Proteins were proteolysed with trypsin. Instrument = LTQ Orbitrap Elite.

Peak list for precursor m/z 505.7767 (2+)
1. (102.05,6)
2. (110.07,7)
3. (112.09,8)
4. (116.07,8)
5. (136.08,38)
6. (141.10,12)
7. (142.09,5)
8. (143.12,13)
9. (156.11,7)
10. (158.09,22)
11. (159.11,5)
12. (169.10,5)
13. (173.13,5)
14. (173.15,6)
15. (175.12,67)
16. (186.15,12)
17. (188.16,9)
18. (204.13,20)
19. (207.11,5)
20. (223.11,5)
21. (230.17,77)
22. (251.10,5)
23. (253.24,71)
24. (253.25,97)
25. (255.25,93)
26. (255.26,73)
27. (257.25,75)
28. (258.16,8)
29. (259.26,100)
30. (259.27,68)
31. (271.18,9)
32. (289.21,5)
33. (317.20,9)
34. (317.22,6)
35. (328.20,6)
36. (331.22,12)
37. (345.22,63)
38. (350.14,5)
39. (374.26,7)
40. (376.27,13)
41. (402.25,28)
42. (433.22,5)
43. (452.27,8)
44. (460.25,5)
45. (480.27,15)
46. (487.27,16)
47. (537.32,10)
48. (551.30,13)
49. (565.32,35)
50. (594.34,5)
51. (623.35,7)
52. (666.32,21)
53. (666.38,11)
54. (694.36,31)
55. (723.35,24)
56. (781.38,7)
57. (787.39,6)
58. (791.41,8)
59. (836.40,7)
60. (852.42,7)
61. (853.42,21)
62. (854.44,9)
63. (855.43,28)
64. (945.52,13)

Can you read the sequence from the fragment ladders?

With m/z 505.7767 and charge 2+, the precursor has a neutral mass of 1009.539 Da.

Beginning at water plus a proton (19.018), read the y ions from the C-terminus:
y1 175.12: +156.10 = R
y3 345.22: +170.10 = a gap, perhaps A + V, or G + L/I
y4 460.25: +115.03 = D
The gap from the last y ion to the whole peptide (MH+) is 550.30, which corresponds to a gap that this step does not resolve

Stepping through the b ions from the N-terminus, beginning from a proton (1.007):
b1 317.20: +316.19 = S with the terminal +229.16
b2 480.27: +163.07 = Y
b3 551.30: +71.03 = A
b4 666.32: +115.02 = D
b5 723.35: +57.03 = G
The gap from the last b ion to the whole peptide (MH+, less water) is 269.19, which corresponds to a gap, perhaps L/I + R

From b 723.35, y 175.12 and the neutral mass: 113.08 = L/I

Match = (+229.16)-SYADGIR, mass (calc.) = 1009.540 Da. The ladders do not distinguish L from I.

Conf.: near certain, 99%
Fragment annotation: 112.09 -> R-NH3 immonium, 136.08 -> Y immonium, 158.09 -> y1-NH3, 175.12 -> y1, 230.17 -> tag ion, 271.18 -> y2-NH3, 289.21 -> a1, 317.20 -> b1, 328.20 -> y3-NH3, 345.22 -> y3, 350.14 -> int(YAD), 452.27 -> a2, 460.25 -> y4, 480.27 -> b2, 551.30 -> b3, 666.32 -> b4, 723.35 -> b5